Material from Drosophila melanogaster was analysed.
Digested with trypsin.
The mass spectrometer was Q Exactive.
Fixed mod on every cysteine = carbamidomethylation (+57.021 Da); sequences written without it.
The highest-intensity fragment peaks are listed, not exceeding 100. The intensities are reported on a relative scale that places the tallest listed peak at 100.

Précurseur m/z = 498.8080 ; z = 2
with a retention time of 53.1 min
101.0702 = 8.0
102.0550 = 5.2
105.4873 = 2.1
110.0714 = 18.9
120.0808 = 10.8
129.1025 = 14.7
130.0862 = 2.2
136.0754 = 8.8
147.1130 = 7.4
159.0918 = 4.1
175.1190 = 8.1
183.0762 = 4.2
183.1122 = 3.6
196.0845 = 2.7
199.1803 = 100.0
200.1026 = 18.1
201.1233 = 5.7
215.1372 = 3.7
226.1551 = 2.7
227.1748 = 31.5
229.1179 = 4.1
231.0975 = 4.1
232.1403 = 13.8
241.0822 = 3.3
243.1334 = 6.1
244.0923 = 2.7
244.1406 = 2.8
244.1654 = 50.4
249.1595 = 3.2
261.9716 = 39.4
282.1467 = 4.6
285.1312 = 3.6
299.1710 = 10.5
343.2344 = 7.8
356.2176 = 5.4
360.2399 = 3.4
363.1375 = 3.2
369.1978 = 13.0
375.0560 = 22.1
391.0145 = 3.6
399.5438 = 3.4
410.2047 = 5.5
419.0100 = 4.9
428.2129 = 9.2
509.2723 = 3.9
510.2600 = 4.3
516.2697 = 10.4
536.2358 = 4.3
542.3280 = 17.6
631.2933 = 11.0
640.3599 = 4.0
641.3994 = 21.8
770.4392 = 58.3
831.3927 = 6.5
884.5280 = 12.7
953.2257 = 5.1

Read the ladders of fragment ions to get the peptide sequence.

Taking the precursor at m/z 498.8080 with its charge of 2+, we get a neutral mass of 995.601 Da.

y ions read from the C-terminal end; the starting point is water plus a proton (19.018):
y1 147.1130: +128.0952 = K
y2 244.1654: +97.0524 = P
y(n) 641.3994: +397.2340 = residues not identified by this step
y(n) 770.4392: +129.0398 = E
From the last y ion up to MH+: 226.17 = a mass that would fit L/I + L/I

The b-ion series, read from the N-terminus, with a start of 1.007 (one proton):
b2 227.1748: +226.1675 = a mass that would fit L/I + L/I
b3 356.2176: +129.0428 = E
b(n) 640.3599: +284.1423 = a gap consistent with F + H, or Q + R
Last b ion to whole peptide (MH+, less water): 338.24 = residues not identified by this step

Across the two ladders, b 640.3599 to the complement of y 244.1654: 113.09 = L/I

These steps get as far as [gap 226.1675]E[gap 284.1423]LPK, leaving the gaps open. L stands for leucine or isoleucine, which have the same mass.

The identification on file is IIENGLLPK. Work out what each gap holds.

The gap of 226.1675 is II, calculated 226.168.
The gap of 284.1423 is NGL, calculated 284.148.
Its calculated mass is 995.602 Da, and the precursor gives 995.601.

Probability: 0.98
Ion assignments: y1 at 147.1130; y2 at 244.1654; y6 at 641.3994; y7 at 770.4392; b2 at 227.1748; b3 at 356.2176; b6 at 640.3599; y1-H2O at 129.1025; y1-NH3 at 130.0862; y2-H2O at 226.1551; b5-H2O at 509.2723; b5-NH3 at 510.2600; a2 at 199.1803; int IE-CO at 215.1372; int IE at 243.1334; int EN at 244.0923; immonium E at 102.0550